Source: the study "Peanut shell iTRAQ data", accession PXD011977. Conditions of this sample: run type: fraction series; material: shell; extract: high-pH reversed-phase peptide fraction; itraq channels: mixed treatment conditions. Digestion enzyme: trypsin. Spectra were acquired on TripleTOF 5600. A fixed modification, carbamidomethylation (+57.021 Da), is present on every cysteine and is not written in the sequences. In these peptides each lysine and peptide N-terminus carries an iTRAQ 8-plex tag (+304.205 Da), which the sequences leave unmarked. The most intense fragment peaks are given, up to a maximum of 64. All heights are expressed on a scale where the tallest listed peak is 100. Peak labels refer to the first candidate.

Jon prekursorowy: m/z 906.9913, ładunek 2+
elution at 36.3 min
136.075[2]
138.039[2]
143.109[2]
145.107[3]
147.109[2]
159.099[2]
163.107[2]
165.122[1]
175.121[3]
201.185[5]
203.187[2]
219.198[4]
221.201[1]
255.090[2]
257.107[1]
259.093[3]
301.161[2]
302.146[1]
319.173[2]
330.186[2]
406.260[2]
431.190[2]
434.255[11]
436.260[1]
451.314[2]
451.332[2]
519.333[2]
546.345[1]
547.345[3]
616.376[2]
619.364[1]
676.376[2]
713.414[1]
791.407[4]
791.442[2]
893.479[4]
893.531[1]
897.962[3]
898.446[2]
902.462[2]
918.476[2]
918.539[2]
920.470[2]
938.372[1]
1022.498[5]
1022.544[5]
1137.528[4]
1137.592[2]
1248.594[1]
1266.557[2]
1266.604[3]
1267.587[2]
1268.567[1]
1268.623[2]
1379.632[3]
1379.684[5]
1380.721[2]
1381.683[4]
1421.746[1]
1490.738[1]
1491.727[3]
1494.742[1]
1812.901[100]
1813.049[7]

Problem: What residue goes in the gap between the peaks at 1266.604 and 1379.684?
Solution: The gap comes to 113.080. The residue that fits is leucine or isoleucine (L/I), residue mass 113.084.

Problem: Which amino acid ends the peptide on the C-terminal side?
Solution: R, arginine.

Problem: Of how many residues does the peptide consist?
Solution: Its length is 13 residues.

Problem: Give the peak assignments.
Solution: 175.121 [y1 +R], 319.173 [y3 +GS], 616.376 [y6 +ALI], 893.479 [y8 +YN], 1022.544 [y9 +E], 1266.604 [y11 +ED], 1379.684 [y12 +L], 434.255 [b1 +E], 547.345 [b2 +L], 676.376 [b3 +E], 791.407 [b4 +D], 1381.683 [b9], 1494.742 [b10 +I], 301.161 [y3-H2O], 302.146 [y3-NH3], 1248.594 [y11-H2O], 406.260 [a1], 897.962 [p-H2O++], 898.446 [p-NH3++], 136.075 [imm. Y]

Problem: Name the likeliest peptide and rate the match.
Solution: ELEDEYNALIGSR [high, 99%]

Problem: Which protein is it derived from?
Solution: 5'-nucleotidase domain-containing protein (Ahy_A01g000554, A0A445EKR7), residues 471 to 483.

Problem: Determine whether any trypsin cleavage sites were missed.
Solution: Count: 0.

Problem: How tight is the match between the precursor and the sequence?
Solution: With a calculated m/z of 906.9677, the error comes to +26.0 ppm.

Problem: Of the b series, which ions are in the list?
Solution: b1, b2, b3, b4, b9 and b10.